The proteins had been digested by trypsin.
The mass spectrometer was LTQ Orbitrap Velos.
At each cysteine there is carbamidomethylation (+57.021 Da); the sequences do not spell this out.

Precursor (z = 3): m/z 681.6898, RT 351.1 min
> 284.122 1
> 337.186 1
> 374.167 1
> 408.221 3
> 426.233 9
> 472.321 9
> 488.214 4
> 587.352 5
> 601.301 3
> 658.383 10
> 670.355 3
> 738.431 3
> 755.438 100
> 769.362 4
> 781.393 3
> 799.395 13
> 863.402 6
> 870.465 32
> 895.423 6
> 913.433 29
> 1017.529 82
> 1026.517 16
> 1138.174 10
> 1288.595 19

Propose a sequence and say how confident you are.
PGVTAPFENIFDPADLLAR, probability 99%

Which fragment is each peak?
y4 = 472.321, y5 = 587.352, y6 = 658.383, y7 = 755.438, y8 = 870.465, y9 = 1017.529, b5 = 426.233, b7 = 670.355, b8 = 799.395, b9 = 913.433, b10 = 1026.517, b4-H2O = 337.186, b5-H2O = 408.221, b8-H2O = 781.393, b9-H2O = 895.423, internal DPA = 284.122, internal PFE = 374.167, internal PFEN = 488.214

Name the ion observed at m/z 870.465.
m/z 870.465 is labelled y8, which refers to the last 8 residues (DPADLLAR), charge 1+.

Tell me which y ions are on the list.
y4, y5, y6, y7, y8 and y9.